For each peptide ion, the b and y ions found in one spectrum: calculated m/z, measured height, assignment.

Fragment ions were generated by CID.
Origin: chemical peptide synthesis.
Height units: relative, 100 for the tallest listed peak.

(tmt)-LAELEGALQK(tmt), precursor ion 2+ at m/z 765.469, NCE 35
• 343.254,23 <b1>
• 376.276,100 <y1>
• 414.291,44 <b2>
• 437.763,6 <y6^2>
• 494.305,4 <y7^2>
• 504.334,40 <y2>
• 543.334,64 <b3>
• 558.827,11 <y8^2>
• 594.345,5 <y9^2>
• 617.418,43 <y3>
• 656.418,3 <b4>
• 688.456,60 <y4>
• 745.477,83 <y5>
• 785.461,13 <b5>
• 842.482,53 <b6>
• 874.520,1 <y6>
• 913.519,32 <b7>
• 987.604,100 <y7>
• 1026.603,45 <b8>
• 1116.646,37 <y8>
• 1154.662,29 <b9>
• 1187.683,9 <y9>

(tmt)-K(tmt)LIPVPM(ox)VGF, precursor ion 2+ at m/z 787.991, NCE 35
• 505.362,20 <b5^2>
• 553.889,2 <b6^2>
• 566.264,53 <y5>
• 587.428,5 <b1>
• 627.406,37 <b7^2>
• 676.941,43 <b8^2>
• 700.512,12 <b2>
• 705.451,22 <b9^2>
• 762.385,21 <y7>
• 813.596,58 <b3>
• 875.470,2 <y8>
• 910.649,2 <b4>
• 1009.717,100 <b5>
• 1253.806,2 <b7>

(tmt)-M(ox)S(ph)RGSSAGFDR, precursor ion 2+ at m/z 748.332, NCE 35
• 377.206,1 <b1>
• 501.717,1 <b7^2>
• 544.204,1 <b2>
• 560.233,2 <y10^2>
• 565.273,1 <y5>
• 603.762,1 <b9^2>
• 652.305,2 <y6>
• 661.276,1 <b10^2>
• 700.305,100 <b3>
• 739.337,9 <y7>
• 796.358,1 <y8>
• 1321.545,5 <b10>

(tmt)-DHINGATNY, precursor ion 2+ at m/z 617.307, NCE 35
• 296.124,5 <y2>
• 345.197,4 <b1>
• 355.195,3 <b4^2>
• 383.706,9 <b5^2>
• 397.172,7 <y3>
• 419.224,18 <b6^2>
• 445.212,2 <y8^2>
• 468.209,2 <y4>
• 469.748,12 <b7^2>
• 482.256,8 <b2>
• 525.230,5 <y5>
• 526.770,100 <b8^2>
• 595.340,45 <b3>
• 639.273,4 <y6>
• 709.383,13 <b4>
• 752.357,3 <y7>
• 766.405,4 <b5>
• 837.442,24 <b6>
• 889.416,1 <y8>
• 938.489,11 <b7>

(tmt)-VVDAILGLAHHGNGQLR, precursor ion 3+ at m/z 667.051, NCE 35
• 329.239,5 <b1>
• 391.207,16 <y7^2>
• 428.307,5 <b2>
• 459.736,26 <y8^2>
• 473.283,14 <y4>
• 495.255,7 <y9^2>
• 543.334,28 <b3>
• 551.797,7 <y10^2>
• 580.308,19 <y11^2>
• 587.326,12 <y5>
• 609.874,35 <b10^2>
• 614.371,21 <b4>
• 636.850,12 <y12^2>
• 644.347,100 <y6>
• 678.404,12 <b11^2>
• 693.392,2 <y13^2>
• 706.914,9 <b12^2>
• 727.455,44 <b5>
• 728.910,33 <y14^2>
• 763.936,7 <b13^2>
• 781.406,93 <y7>
• 786.424,5 <y15^2>
• 792.446,7 <b14^2>
• 835.958,12 <y16^2>
• 840.539,19 <b6>
• 856.476,19 <b15^2>
• 897.561,49 <b7>
• 913.018,14 <b16^2>
• 918.465,44 <y8>
• 989.502,16 <y9>
• 1010.645,21 <b8>
• 1081.682,47 <b9>
• 1159.608,9 <y11>
• 1218.741,5 <b10>

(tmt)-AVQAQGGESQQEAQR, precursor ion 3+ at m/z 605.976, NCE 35
• 175.119,12 <y1>
• 187.611,3 <y3^2>
• 252.132,3 <y4^2>
• 301.207,6 <b1>
• 303.178,44 <y2>
• 316.162,6 <y5^2>
• 374.215,78 <y3>
• 380.191,9 <y6^2>
• 400.276,23 <b2>
• 423.707,27 <y7^2>
• 488.228,14 <y8^2>
• 503.257,75 <y4>
• 516.739,25 <y9^2>
• 528.334,50 <b3>
• 545.250,70 <y10^2>
• 599.371,100 <b4>
• 631.316,61 <y5>
• 644.797,9 <y12^2>
• 708.827,3 <y13^2>
• 727.430,78 <b5>
• 758.361,14 <y14^2>
• 759.374,31 <y6>
• 784.451,30 <b6>
• 841.473,14 <b7>
• 846.406,56 <y7>
• 970.516,44 <b8>
• 975.449,9 <y8>
• 1032.470,12 <y9>
• 1057.548,9 <b9>
• 1089.492,20 <y10>
• 1185.606,16 <b10>
• 1313.665,3 <b11>

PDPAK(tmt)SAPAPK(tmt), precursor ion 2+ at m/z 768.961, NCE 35
• 473.328,6 <y2>
• 641.418,5 <y4>
• 662.921,100 <y9^2>
• 712.456,2 <y5>
• 720.435,2 <y10^2>
• 738.435,4 <b5>
• 799.488,2 <y6>
• 896.504,3 <b7>
• 1064.594,3 <b9>

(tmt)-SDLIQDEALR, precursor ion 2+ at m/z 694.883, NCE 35
• 288.203,1 <y2>
• 359.240,1 <y3>
• 488.283,100 <y4>
• 545.313,4 <b3>
• 603.310,18 <y5>
• 658.397,5 <b4>
• 786.456,20 <b5>
• 901.483,94 <b6>
• 1101.562,13 <b8>
• 1214.647,11 <b9>

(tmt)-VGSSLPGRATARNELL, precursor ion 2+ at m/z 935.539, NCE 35
• 329.239,7 <b1>
• 386.260,5 <b2>
• 473.292,8 <b3>
• 492.295,1 <b8^2>
• 560.324,25 <b4>
• 578.338,2 <b10^2>
• 599.339,6 <y11^2>
• 613.856,2 <b11^2>
• 644.373,5 <y5>
• 655.881,12 <y12^2>
• 673.408,33 <b5>
• 691.907,18 <b12^2>
• 699.397,4 <y13^2>
• 715.410,6 <y6>
• 742.913,3 <y14^2>
• 748.928,44 <b13^2>
• 770.461,6 <b6>
• 771.423,5 <y15^2>
• 813.450,100 <b14^2>
• 816.457,8 <y7>
• 827.482,5 <b7>
• 869.992,40 <b15^2>
• 887.495,20 <y8>
• 983.584,9 <b8>
• 1043.596,2 <y9>
• 1054.621,3 <b9>
• 1100.617,1 <y10>
• 1155.668,7 <b10>
• 1197.670,13 <y11>
• 1226.705,4 <b11>
• 1310.754,3 <y12>
• 1382.807,3 <b12>
• 1397.786,1 <y13>
• 1541.839,3 <y15>

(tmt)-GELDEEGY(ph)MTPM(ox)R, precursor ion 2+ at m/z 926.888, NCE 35
• 287.192,3 <b1>
• 416.234,28 <b2>
• 419.207,8 <y3>
• 476.177,2 <y7^2>
• 520.255,3 <y4>
• 529.318,14 <b3>
• 540.698,2 <y8^2>
• 644.345,100 <b4>
• 651.295,14 <y5>
• 662.733,2 <y10^2>
• 719.275,4 <y11^2>
• 773.388,29 <b5>
• 783.796,6 <y12^2>
• 902.430,46 <b6>
• 951.346,16 <y7>
• 959.452,5 <b7>
• 1080.389,3 <y8>
• 1202.482,10 <b8>
• 1209.432,17 <y9>
• 1324.458,7 <y10>
• 1333.522,10 <b9>
• 1434.570,8 <b10>
• 1437.543,7 <y11>
• 1678.658,6 <b12>